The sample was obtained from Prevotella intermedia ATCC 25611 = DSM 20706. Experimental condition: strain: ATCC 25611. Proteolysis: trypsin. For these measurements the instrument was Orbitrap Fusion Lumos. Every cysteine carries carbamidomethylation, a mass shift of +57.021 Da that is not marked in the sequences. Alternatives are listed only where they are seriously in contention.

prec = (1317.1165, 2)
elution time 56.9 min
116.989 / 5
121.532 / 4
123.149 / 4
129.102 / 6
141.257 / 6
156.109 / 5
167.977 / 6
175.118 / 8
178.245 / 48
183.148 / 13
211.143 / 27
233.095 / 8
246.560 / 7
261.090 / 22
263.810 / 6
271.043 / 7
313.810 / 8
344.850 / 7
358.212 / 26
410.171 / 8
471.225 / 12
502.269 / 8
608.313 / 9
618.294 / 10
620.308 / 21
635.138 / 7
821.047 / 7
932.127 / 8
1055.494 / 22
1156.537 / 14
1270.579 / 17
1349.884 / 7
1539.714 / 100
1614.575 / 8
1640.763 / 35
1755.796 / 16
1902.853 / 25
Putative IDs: {"MEIPLFFDTPTANTGFNEYAAQR": 0.99}
Calculated mass: 2632.2268 Da
Precursor error: -3.2 ppm
Bond coverage: 11 of 22
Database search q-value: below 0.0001
Observed mass: 2632.218 Da
Peaks accounted for: 175.118 -> y1 | 608.313 -> y5 | 1055.494 -> y9 | 1156.537 -> y10 | 1270.579 -> y11 | 1539.714 -> y14 | 1640.763 -> y15 | 1755.796 -> y16 | 1902.853 -> y17 | 261.090 -> b2 | 471.225 -> b4 | 233.095 -> a2 | 183.148 -> int. IP-CO | 211.143 -> int. IP | 358.212 -> int. PLF | 410.171 -> int. FFD | 620.308 -> int. PLFFD